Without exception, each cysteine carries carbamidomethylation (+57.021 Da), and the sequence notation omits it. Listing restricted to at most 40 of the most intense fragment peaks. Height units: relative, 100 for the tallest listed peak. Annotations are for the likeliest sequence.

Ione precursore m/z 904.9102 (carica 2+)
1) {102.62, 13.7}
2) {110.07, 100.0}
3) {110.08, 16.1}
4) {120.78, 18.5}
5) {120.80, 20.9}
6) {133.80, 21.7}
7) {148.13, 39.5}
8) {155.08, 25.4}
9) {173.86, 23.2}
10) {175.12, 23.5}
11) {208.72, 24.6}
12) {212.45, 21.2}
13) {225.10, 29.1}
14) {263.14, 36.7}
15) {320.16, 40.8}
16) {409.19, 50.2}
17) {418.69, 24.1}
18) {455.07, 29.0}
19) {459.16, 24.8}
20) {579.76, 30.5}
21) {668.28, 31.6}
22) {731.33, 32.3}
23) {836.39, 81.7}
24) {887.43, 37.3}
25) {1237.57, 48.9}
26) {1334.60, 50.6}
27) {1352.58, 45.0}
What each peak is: 110.07 (immonium H) | 155.08 (int(GP)) | 225.10 (int(SH)) | 263.14 (y(2)) | 320.16 (y(3)) | 409.19 (b(3)) | 668.28 (b(5)) | 836.39 (b(7)) | 1334.60 (b(13)-H2O) | 1352.58 (b(13))
Peptide: RHDVCPAPSSSASHGPF
Certainty: good
Modified residues: only the fixed ones
Formula: C76H113N25O25S
Calculated mass: 1807.8060 Da
Precursor mass error: -0.1 ppm
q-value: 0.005
Neutral mass: 1807.806 Da
Order taken from the database: R1-D3, V4-C5, P6-A7, P8-S13, P16-F17

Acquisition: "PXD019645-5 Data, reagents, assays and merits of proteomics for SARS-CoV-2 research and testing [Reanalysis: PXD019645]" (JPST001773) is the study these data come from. Enzyme: trypsin. MS used: Orbitrap Fusion Lumos.